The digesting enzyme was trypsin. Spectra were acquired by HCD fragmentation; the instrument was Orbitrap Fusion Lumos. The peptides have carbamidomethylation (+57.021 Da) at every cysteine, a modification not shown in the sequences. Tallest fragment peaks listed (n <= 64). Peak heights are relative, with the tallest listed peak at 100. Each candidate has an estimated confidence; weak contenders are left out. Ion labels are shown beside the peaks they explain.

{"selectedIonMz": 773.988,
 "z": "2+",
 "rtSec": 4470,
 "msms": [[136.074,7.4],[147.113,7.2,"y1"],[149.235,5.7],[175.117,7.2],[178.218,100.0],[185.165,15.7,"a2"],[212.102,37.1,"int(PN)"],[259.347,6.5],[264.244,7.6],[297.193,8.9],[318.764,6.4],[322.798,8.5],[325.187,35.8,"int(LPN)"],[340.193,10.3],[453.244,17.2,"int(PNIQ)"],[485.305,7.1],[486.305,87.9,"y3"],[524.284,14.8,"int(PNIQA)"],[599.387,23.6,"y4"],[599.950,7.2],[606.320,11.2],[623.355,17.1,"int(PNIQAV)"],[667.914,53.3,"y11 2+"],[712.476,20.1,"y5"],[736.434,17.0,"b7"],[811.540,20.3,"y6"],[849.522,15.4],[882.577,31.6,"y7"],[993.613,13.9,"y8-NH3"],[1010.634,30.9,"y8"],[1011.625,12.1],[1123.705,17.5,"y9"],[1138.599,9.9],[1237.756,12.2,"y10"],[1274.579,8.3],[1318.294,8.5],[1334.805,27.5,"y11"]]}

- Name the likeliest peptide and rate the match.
  VLPNIQAVLLPK(+114.04)K (prob. 0.95)

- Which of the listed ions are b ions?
  b7.

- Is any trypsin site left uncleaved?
  The peptide contains none.

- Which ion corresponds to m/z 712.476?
  It is y5 at m/z 712.476: the last 5 residues (LLPKK), charge 1+.